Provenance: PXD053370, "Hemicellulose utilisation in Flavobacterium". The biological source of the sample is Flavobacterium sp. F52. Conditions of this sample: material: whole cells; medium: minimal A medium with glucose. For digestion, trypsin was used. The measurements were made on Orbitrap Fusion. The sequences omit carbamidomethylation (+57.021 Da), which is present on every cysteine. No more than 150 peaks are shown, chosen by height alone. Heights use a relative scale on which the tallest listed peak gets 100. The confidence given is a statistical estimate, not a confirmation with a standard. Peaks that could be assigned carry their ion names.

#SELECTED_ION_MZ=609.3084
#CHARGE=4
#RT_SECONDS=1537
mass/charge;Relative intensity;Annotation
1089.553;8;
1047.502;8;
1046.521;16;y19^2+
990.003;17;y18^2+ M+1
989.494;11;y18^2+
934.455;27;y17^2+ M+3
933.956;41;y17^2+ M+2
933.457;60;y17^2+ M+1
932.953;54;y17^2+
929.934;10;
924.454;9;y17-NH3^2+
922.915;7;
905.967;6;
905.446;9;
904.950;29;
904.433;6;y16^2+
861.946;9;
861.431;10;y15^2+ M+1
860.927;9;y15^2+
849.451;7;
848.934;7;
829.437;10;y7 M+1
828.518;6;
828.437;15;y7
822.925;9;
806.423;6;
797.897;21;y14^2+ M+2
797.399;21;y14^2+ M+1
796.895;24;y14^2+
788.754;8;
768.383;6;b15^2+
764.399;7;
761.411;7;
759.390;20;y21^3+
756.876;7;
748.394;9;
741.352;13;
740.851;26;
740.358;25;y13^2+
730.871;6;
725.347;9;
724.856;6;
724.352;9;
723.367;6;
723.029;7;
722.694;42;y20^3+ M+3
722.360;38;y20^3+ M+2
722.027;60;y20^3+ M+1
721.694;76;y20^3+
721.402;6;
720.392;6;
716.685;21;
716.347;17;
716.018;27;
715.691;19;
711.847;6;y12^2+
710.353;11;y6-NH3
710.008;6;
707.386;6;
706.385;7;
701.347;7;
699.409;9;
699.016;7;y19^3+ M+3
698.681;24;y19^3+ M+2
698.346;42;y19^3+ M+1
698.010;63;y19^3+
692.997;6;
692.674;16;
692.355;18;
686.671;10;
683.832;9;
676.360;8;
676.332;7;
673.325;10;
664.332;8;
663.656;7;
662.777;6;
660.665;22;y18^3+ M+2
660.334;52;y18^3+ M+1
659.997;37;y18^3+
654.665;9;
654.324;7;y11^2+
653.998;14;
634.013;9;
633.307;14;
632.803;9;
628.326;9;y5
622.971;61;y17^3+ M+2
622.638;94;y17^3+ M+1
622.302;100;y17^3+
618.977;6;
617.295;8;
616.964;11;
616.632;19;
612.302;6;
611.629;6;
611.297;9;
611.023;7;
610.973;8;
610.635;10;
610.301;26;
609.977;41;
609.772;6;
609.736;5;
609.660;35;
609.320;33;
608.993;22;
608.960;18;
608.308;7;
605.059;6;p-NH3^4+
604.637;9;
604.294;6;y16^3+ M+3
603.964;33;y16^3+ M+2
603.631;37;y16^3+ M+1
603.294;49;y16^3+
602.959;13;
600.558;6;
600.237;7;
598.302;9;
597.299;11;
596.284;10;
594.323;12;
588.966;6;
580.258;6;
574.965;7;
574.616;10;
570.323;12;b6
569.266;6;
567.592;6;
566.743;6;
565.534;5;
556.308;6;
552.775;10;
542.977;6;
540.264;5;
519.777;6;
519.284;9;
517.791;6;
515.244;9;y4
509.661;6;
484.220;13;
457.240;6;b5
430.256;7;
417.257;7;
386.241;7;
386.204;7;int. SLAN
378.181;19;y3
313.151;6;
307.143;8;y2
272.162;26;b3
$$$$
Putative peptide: ASLANIGSQIGDRDHATVLHACK, high, 99%
Calculated monoisotopic mass: 2433.2183 Da | Error: -5.7 ppm | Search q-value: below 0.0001 | Order taken from the database: A1-S2, R13-H15, T17-V18, C22-K23